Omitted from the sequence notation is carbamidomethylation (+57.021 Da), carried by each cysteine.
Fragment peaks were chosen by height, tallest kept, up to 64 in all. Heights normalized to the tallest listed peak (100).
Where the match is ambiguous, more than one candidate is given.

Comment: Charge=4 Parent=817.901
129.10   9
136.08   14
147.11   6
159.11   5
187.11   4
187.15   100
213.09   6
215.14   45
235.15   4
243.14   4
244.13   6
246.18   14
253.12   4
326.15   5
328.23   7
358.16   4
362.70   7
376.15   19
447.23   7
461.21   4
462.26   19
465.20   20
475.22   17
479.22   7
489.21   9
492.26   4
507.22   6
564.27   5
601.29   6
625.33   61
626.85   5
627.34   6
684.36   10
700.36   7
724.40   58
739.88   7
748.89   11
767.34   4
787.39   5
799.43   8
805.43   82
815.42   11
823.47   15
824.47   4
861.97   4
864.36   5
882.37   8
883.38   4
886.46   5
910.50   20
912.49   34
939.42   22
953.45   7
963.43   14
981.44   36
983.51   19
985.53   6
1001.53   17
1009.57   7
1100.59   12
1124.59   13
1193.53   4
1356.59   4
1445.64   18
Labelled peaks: 147.11 -> y1 +K | 246.18 -> y2 +V | 462.26 -> y4 +SE | 625.33 -> y5 +Y | 724.40 -> y6 +V | 362.70 -> y6^2 | 823.47 -> y7 +V | 910.50 -> y8 +S | 1009.57 -> y9 +V | 1124.59 -> y10 +D | 626.85 -> y11^2 +K | 684.36 -> y12^2 +D | 748.89 -> y13^2 +E | 805.43 -> y14^2 +L | 861.97 -> y15^2 +L | 912.49 -> y16^2 +T | 129.10 -> y1-18 | 739.88 -> y13-18^2 | 213.09 -> b2-17 | 159.11 -> int(VS-28) | 187.11 -> int(VS) | 187.15 -> int(TL-28) | 215.14 -> int(TL) | 243.14 -> int(LE) | 244.13 -> int(DK) | 328.23 -> int(TLL) | 358.16 -> int(LED) | 136.08 -> imm(Y)
Potential peptides: {"TQLGEEEEANTSRTLLEDKDVSVVYSEVK": 0.90}
Elemental formula: C138H226N36O55
Monoisotopic mass: 3267.5994 Da
Precursor neutral mass: 3267.575 Da
Stretches of unproven order: T1-R13, S26-E27

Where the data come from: Origin (species): Homo sapiens. Fragmentation mode: HCD.